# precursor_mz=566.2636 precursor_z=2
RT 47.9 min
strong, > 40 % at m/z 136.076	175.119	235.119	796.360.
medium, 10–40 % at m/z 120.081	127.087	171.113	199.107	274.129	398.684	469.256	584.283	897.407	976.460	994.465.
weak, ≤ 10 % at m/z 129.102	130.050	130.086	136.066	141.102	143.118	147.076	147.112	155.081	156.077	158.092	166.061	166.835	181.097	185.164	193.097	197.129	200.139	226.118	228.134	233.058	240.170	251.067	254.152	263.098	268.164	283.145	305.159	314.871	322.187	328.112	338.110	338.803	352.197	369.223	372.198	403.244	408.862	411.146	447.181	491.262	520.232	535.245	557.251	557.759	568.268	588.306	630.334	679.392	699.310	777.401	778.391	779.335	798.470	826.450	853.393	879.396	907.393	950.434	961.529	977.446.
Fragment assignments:
175.119  y1
322.187  y2
469.256  y3
584.283  y4
699.310  y5
796.360  y6
398.684  y6^2
897.407  y7
994.465  y8
235.119  b2
158.092  y1-17
305.159  y2-17
779.335  y6-17
879.396  y7-18
976.460  y8-18
171.113  int(PT-28)
181.097  int(PT-18)
199.107  int(PT)
328.112  int(PDD)
120.081  imm F
Best candidate: HPTPDDFFR
Posterior probability: 99%
Could also be: none in contention
Modified residues: none
Chemical formula: C52H70N14O15
Calculated mass: 1130.5145 Da
Mass error: -1.6 ppm
Protein: Aminopeptidase (pepN, A0A918UL91)
Protein positions: 521-529
Precursor neutral mass: 1130.513 Da
Order not fixed by the main ion series: none

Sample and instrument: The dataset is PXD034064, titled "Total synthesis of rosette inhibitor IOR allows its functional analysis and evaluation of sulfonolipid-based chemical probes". Photoaffinity probe (7.5 µM) labelling with UV crosslinking, then click chemistry to biotin-TAMRA. Streptavidin enrichment with on-bead trypsin/Lys-C digestion, or in-gel digestion. Nano-LC on a 50 cm C18 column, DDA on Q Exactive Plus/HF. Cleaved with trypsin.